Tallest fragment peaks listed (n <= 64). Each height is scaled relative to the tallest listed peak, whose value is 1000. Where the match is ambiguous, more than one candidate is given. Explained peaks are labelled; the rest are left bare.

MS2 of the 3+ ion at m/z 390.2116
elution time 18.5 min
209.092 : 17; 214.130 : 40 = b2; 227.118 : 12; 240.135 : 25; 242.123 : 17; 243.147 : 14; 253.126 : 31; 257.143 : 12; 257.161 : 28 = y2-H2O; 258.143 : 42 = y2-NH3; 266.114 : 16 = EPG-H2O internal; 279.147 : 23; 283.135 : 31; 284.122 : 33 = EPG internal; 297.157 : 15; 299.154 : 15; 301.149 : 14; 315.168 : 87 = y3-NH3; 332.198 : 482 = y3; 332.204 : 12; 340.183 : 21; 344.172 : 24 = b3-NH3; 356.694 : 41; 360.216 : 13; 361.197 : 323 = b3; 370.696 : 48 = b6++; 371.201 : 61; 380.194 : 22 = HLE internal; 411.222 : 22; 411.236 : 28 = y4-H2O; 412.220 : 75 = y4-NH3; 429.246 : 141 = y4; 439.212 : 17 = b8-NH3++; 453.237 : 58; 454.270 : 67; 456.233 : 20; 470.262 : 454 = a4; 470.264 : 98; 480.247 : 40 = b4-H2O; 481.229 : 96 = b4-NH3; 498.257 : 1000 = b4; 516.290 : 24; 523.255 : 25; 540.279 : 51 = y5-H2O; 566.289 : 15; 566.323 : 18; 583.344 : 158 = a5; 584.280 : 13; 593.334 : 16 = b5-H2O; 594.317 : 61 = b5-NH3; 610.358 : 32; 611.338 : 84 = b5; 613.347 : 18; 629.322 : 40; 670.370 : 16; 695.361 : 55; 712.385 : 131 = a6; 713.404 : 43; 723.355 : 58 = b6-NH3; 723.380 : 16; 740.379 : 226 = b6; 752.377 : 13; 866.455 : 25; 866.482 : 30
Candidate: RGFHLEPGQK
Reliability: secure
Modifications: none
Calculated mass: 1167.6149 Da
Backbone bonds with an ion: 6 of 9
Protein match: Orotate phosphoribosyltransferase (pyrE, B8H621)
Position in protein: 102-111
Organism: Caulobacter vibrioides
Measured neutral mass: 1167.613 Da
Order not fixed by the main ion series: R1-G2, G8-K10

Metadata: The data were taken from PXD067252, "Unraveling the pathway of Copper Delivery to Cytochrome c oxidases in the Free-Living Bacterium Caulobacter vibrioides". Species of origin: Caulobacter vibrioides NA1000. The sample: strain: NA1000; material: whole cells. Proteolysis: trypsin. Instrument for these spectra: timsTOF Pro.